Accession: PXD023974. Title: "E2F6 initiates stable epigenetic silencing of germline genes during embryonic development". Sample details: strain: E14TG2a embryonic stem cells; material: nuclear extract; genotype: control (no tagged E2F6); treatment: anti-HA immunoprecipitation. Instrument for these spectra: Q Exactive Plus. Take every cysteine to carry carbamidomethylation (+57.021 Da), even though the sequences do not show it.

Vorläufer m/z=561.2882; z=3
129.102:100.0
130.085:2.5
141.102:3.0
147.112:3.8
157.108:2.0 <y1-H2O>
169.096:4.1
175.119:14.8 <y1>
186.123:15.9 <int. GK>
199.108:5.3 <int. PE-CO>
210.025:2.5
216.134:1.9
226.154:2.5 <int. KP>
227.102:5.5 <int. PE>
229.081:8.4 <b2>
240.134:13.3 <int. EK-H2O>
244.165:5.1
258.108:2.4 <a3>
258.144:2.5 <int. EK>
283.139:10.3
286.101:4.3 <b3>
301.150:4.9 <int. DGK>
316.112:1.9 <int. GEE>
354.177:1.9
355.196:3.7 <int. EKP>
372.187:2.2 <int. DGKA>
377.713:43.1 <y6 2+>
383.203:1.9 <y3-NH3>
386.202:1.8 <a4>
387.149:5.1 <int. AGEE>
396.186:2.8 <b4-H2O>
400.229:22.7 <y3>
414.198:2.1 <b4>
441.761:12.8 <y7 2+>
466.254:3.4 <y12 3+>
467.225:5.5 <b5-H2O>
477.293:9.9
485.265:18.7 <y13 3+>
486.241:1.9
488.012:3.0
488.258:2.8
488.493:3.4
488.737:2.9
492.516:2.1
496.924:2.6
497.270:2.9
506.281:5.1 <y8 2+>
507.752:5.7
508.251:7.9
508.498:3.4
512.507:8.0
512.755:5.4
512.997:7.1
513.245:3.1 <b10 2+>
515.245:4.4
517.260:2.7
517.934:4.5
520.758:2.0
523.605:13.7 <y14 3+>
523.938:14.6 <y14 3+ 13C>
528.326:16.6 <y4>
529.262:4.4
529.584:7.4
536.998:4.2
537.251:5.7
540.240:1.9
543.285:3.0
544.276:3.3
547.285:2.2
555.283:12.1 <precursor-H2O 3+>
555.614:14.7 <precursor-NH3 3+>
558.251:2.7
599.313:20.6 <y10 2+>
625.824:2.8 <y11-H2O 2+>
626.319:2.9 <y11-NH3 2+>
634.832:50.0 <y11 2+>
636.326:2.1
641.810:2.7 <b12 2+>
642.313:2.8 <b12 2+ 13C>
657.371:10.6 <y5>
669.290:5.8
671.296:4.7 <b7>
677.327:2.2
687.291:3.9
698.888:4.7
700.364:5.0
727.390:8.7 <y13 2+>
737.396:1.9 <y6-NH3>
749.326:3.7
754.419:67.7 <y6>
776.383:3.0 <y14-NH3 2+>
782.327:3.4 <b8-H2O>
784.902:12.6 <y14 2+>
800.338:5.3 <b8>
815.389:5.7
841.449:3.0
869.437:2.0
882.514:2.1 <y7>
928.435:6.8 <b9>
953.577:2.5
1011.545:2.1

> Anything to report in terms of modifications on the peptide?
Yes, it has acetylation on the N-terminus.

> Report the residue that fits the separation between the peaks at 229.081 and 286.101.
The gap comes to 57.020. The residue that fits is glycine (G), residue mass 57.021.

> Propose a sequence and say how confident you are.
[Acetyl]-ADGKAGEEKPEKPQR, 99%